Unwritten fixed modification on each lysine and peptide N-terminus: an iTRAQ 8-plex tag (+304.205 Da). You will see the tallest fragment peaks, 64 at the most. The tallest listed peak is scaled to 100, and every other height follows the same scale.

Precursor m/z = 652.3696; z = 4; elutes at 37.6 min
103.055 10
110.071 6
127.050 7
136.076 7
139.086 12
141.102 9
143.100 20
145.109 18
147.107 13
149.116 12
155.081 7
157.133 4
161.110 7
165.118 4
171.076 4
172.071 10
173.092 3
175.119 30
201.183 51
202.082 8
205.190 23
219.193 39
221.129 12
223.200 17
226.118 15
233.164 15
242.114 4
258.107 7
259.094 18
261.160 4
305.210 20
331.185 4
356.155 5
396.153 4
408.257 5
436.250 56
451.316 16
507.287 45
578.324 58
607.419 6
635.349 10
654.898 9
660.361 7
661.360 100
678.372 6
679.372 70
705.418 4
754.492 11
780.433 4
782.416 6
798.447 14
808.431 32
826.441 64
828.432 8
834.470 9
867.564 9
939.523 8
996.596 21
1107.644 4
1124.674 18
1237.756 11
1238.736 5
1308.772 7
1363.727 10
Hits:
#1 MAATFIGNSTAIQELFKR - firm
Elemental formula: C103[13C]14H192N30[15N]2O32S
Calculated mass: 2605.4512 Da
Precursor error: -0.7 ppm
Cleavages seen: 15 of 17
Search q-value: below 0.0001
Measured neutral mass: 2605.449 Da
Interpreted peaks: {"155.081": "internal-AT-18", "172.071": "internal-GN", "173.092": "internal-AT", "175.119": "y1", "202.082": "internal-NS", "233.164": "internal-FI-28", "258.107": "internal-QE", "261.160": "internal-FI", "305.210": "whole tag", "408.257": "a1", "436.250": "b1", "507.287": "b2", "578.324": "b3", "607.419": "y2", "654.898": "y8^2", "661.360": "b4-18", "679.372": "b4", "705.418": "y9^2", "754.492": "y3", "798.447": "a5", "808.431": "b5-18", "826.441": "b5", "834.470": "y12^2", "867.564": "y4", "939.523": "b6", "996.596": "y5", "1107.644": "y6-17", "1124.674": "y6", "1237.756": "y7", "1308.772": "y8"}

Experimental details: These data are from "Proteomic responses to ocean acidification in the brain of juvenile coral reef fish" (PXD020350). The sample comes from Acanthochromis polyacanthus. The sample: material: whole brain; time: juvenile, 5 weeks old; extract: protein, tryptic peptides, SCX fractionated; mixed channels: control and elevated CO2 (short-term, long-term, inter-generational) for sensitive and tolerant parental phenotypes. Proteins were subjected to digestion with trypsin. Source instrument: Q Exactive HF.